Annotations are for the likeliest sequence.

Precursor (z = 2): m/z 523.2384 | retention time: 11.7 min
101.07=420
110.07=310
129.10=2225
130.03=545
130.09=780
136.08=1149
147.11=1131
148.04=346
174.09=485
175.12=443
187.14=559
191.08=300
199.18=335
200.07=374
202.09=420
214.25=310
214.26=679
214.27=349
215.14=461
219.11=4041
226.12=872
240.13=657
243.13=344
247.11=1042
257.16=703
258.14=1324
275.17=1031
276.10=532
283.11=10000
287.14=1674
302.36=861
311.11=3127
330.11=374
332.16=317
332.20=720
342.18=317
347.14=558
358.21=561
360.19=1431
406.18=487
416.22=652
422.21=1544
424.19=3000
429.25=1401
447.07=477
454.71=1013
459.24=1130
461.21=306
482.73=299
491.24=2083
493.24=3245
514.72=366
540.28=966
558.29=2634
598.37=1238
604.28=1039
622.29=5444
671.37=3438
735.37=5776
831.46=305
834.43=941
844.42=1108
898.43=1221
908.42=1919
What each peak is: 283.11 -> a2, 735.37 -> y6, 622.29 -> y5, 671.37 -> y6-64, 493.24 -> y4, 311.11 -> b2, 424.19 -> b3, 558.29 -> y5-64, 129.10 -> y1-18, 491.24 -> prec-64^2, 422.21 -> y3, 360.19 -> b3-64, 429.25 -> y4-64, 258.14 -> y2-17, 898.43 -> y7, 136.08 -> Imm-Y, 147.11 -> y1, 247.11 -> b2-64, 604.28 -> y5-18, 275.17 -> y2, 834.43 -> y7-64, 130.09 -> y1-17, 257.16 -> y2-18, 358.21 -> y3-64, 347.14 -> int AM[+15.9949]Q, 276.10 -> int M[+15.9949]Q, 406.18 -> b3-18, 215.14 -> int LE-28, 101.07 -> Imm-Q, 514.72 -> prec-17^2, 243.13 -> int LE, 461.21 -> int LEAM[+15.9949]
Best candidate: M[+15.9949]YLEAM[+15.9949]QK (secure)
Chemical formula: C44H72N10O15S2
Calculated monoisotopic mass: 1044.4620 Da
Error: +0.2 ppm
Intensity explained: 71%
Bonds covered: 7 of 7
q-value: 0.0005
Protein match: Protein HflK (hflK, A0A378K252)
Taxon: Legionella pneumophila
Neutral mass: 1044.462 Da

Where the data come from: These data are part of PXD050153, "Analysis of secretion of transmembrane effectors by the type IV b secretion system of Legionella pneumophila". The sample is from Legionella pneumophila. Proteolysis: trypsin. Data were collected with HCD fragmentation on Q Exactive.